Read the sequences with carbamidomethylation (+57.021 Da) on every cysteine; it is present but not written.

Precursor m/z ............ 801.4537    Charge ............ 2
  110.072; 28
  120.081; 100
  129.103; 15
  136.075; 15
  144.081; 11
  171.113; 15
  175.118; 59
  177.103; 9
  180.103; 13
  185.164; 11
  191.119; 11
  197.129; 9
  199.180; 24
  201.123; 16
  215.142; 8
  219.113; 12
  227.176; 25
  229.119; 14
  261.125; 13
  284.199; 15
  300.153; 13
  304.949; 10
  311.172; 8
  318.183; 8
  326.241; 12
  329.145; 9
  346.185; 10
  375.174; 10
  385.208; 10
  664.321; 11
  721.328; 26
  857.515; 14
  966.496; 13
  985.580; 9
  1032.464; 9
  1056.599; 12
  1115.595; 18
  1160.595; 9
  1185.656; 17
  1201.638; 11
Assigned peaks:
120.081,Imm-F
175.118,y(1)
1185.656,y(12)
171.113,b(2)
857.515,y(9)
300.153,internal VEA
1056.599,y(11)
985.580,y(10)
329.145,internal EAQ
318.183,b(3)
Best candidate: LGFVEAQGGGTILLAR
P(correct): 0.90
Mods: none | Elemental formula: C72H120N20O21 | Monoisotopic mass: 1600.8937 Da | Intensity explained: 39% | Bonds covered: 7 of 15

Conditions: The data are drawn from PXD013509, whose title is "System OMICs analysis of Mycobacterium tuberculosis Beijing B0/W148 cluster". Sample origin: Mycobacterium tuberculosis. Proteogenomic and multi-omics characterisation of Mycobacterium tuberculosis strain RUS_B0, a representative of the Beijing B0/W148 cluster, compared with reference strain H37Rv. Label-free proteomics of cultured cells was combined with genome and RNA-seq data to find expression differences, correct gene start sites and identify new genes; the H37Rv proteome came from a separate dataset. Sample conditions: material: cells; medium: Middlebrook 7H9 with OADC; extract: whole-cell lysate, in-gel trypsin digest. The proteins underwent trypsin digestion. The data come from Q Exactive.